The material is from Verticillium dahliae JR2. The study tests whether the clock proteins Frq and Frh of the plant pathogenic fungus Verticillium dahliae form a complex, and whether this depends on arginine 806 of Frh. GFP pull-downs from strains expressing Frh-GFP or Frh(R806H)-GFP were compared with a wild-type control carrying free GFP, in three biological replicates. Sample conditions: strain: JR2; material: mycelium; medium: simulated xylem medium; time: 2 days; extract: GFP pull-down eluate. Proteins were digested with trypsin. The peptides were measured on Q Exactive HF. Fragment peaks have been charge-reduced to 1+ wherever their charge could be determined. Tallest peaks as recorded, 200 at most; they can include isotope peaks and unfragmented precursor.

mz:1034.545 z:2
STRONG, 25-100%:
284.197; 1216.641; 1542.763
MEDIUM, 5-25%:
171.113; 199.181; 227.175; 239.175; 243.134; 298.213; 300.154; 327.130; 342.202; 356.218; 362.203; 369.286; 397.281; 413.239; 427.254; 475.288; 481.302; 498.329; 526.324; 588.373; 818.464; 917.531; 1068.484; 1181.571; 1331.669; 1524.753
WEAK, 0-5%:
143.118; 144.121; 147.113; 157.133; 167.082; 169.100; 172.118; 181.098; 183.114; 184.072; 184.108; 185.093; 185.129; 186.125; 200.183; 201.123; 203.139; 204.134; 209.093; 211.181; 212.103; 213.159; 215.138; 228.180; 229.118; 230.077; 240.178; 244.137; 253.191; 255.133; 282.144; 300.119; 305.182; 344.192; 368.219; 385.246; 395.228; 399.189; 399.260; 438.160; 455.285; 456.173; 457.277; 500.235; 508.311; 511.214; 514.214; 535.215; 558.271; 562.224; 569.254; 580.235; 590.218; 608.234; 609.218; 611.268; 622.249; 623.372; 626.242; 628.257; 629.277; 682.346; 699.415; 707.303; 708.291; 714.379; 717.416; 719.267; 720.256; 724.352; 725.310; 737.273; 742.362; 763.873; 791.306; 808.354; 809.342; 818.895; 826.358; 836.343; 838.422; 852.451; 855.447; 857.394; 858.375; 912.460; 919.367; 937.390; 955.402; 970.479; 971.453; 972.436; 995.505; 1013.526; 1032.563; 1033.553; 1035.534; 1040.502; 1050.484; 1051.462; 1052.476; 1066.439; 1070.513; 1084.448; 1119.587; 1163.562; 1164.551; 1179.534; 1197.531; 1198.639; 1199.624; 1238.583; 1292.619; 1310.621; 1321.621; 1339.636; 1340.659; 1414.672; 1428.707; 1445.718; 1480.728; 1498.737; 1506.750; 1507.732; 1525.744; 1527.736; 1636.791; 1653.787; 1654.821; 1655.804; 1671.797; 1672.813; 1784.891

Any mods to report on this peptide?
None to report.

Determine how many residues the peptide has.
Residue count: 20.

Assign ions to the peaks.
  147.11 y1 +K
  204.13 y2 +G
  305.18 y3 +T
  362.20 y4 +G
  475.29 y5 +I
  588.37 y6 +I
  717.42 y7 +E
  818.46 y8 +T
  917.53 y9 +V
  1032.56 y10 +D
  1119.59 y11 +S
  1216.64 y12 +P
  1331.67 y13 +D
  1445.72 y14 +N
  1542.76 y15 +P
  1671.80 y16 +E
  1784.89 y17 +L
  171.11 b2 +VA
  284.20 b3 +L
  397.28 b4 +L
  526.32 b5 +E
  623.37 b6 +P
  852.45 b8 +ND
  1480.73 b14
  186.13 y2-H2O
  344.19 y4-H2O
  457.28 y5-H2O
  1198.64 y12-H2O
  1199.62 y12-NH3
  1524.75 y15-H2O
  1653.79 y16-H2O
  508.31 b5-H2O
  143.12 a2
  369.29 a4
  498.33 a5
  157.13 int AL-CO
  167.08 int PS-H2O
  183.11 int VT-H2O
  184.11 int PN-CO
  185.09 int PS
  185.13 int AL
  199.18 int LL-CO
  201.12 int VT
  212.10 int PN
  215.14 int LE-CO
  227.18 int LL
  230.08 int ND
  243.13 int LE
  298.21 int ALL
  300.12 int DPS
  327.13 int PND
  356.22 int LLE
  385.25 int IIGT
  399.19 int PSDV
  413.24 int EIIG
  427.25 int ALLE
  456.17 int EPND
  500.24 int PSDVT
  511.21 int PNDPS
  626.24 int PNDPSD
  629.28 int PSDVTE
  144.12 a2 M+1
  172.12 b2 M+1
  200.18 int LL-CO M+1
  228.18 int LL M+1
  244.14 int LE M+1
  1525.74 y15-H2O M+1
  1672.81 y16 M+1

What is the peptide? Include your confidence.
VALLEPNDPSDVTEIIGTGK [confident, 99%]

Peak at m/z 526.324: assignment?
What appears at m/z 526.324 is b5, namely the first 5 residues (VALLE), charge 1+.

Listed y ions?
y1, y2, y3, y4, y5, y6, y7, y8, y9, y10, y11, y12, y13, y14, y15, y16 and y17.

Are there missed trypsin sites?
No missed cleavages.